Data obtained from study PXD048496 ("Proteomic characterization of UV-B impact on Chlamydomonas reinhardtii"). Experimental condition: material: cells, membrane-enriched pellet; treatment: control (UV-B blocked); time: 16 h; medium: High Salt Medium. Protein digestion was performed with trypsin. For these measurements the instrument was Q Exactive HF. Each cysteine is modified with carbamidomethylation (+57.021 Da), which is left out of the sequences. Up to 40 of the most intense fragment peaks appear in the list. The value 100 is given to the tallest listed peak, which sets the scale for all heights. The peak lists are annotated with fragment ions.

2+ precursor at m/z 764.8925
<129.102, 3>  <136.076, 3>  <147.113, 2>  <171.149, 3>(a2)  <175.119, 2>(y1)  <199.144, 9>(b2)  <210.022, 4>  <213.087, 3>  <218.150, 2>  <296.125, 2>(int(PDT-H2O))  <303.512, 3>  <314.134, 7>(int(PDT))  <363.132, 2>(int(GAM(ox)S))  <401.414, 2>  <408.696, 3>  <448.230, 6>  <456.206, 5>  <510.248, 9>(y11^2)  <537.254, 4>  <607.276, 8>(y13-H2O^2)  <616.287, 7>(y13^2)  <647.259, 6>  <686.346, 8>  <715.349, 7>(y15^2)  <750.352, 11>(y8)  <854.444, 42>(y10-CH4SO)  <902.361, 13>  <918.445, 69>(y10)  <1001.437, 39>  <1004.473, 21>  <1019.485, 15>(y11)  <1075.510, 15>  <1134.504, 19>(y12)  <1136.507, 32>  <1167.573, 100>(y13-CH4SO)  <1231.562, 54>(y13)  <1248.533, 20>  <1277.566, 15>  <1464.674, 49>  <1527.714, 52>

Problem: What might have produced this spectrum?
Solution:
  VVVPDTPAGAM(ox)SAAAR (confidence 99%)

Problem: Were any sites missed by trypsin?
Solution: Missed cleavages: none.

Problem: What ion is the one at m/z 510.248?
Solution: That's y11^2 at m/z 510.248, in other words the last 11 residues (TPAGAMSAAAR), charge 2+.

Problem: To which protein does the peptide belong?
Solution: Peptidase M50 domain-containing protein (CHLRE_03g144164v5, A8J375), residues 259 to 274.

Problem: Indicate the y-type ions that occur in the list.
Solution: y1, y8, y10, y11, y12, y13 and y15.